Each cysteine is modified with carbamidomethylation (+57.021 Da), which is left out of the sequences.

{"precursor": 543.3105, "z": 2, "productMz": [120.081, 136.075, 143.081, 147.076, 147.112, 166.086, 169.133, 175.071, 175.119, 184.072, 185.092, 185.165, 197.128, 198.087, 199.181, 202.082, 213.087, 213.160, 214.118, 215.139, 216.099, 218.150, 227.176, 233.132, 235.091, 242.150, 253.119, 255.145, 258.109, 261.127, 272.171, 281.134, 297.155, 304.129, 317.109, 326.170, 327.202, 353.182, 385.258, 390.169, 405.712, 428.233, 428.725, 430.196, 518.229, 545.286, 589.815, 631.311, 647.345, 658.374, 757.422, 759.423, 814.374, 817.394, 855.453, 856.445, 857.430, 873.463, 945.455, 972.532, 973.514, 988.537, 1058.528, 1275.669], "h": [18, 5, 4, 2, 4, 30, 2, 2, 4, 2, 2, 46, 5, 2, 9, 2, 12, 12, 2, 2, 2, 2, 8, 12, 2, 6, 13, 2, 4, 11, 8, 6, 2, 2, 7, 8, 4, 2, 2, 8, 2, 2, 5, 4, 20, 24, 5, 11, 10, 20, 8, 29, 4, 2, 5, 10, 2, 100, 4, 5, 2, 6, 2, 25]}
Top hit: LVNTLCLPR [near certain]
Formula: C47H84N14O13S | Monoisotopic mass: 1084.6063 Da | Precursor mass error: +0.1 ppm | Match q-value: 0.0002 | Stretches of unproven order: none
Identified fragments: 175.12 (y_1); 185.17 (a_2); 197.13 (internal-TL-H2O); 198.09 (internal-NT-H2O); 213.16 (b_2); 214.12 (internal-VN); 215.14 (internal-TL); 216.10 (internal-NT); 255.15 (y_2-NH3); 272.17 (y_2); 327.20 (b_3); 385.26 (y_3); 428.23 (y_7-H2O++); 428.73 (y_7-NH3++); 545.29 (y_4); 658.37 (y_5); 759.42 (y_6); 855.45 (y_7-H2O); 856.45 (y_7-NH3); 873.46 (y_7); 972.53 (y_8)

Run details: The study's record names Spodoptera frugiperda and Trichoplusia ni. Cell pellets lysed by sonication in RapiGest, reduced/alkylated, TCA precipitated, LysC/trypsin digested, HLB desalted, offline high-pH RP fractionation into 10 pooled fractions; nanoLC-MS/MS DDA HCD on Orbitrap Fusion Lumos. Sample details: strain: High Five; material: cells; extract: tryptic peptides, high pH reversed-phase prefractionated; method: MaxQuant Andromeda peak list, HCD FTMS. Digest: trypsin. Charge deconvolution was applied to those fragments whose charge was readable.